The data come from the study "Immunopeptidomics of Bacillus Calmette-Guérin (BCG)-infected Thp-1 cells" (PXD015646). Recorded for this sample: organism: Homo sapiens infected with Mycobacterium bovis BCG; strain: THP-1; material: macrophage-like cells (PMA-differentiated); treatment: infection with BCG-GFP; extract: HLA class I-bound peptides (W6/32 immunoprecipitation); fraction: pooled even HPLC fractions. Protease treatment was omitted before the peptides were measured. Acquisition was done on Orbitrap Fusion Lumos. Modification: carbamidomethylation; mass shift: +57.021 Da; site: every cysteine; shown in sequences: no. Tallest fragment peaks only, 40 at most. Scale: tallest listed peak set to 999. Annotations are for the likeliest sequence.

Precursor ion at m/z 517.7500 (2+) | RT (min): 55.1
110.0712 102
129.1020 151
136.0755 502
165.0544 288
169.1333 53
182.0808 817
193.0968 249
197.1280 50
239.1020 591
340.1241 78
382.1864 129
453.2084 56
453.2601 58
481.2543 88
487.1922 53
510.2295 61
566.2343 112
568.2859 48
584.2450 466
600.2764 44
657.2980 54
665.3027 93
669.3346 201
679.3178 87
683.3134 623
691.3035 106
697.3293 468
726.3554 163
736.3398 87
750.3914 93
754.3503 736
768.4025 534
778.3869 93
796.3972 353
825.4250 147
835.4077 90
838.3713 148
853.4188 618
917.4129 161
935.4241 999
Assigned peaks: y(1) 182.0808, y(2) 239.1020, y(6) 691.3035, y(7) 838.3713, y(8) 935.4241, b(2) 197.1280, b(4) 481.2543, b(5) 568.2859, b(6) 683.3134, b(7) 796.3972, b(8) 853.4188, y(8)-18 917.4129, b(6)-18 665.3027, b(7)-18 778.3869, b(8)-18 835.4077, a(2) 169.1333, a(4) 453.2601, a(7) 768.4025, a(8) 825.4250, internal-HSD 340.1241, internal-PFH 382.1864, internal-HSDL 453.2084, internal-FHSD 487.1922, internal-PFHSD 584.2450, internal-PFHSDL 697.3293, imm H 110.0712, imm Y 136.0755
Leading candidate: VPFHSDLGY
P(correct): 0.99
Alternatives: n/a
Elemental formula: C49H67N11O14
Precursor error: -1.4 ppm
Share of listed intensity explained: 76%
Bond coverage: 8 of 8
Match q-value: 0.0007
Protein match: Lysophosphatidylserine lipase ABHD12 (ABHD12, Q8N2K0)
Location: 362-370
Measured neutral mass: 1033.485 Da
Residues whose order the peaks leave open: none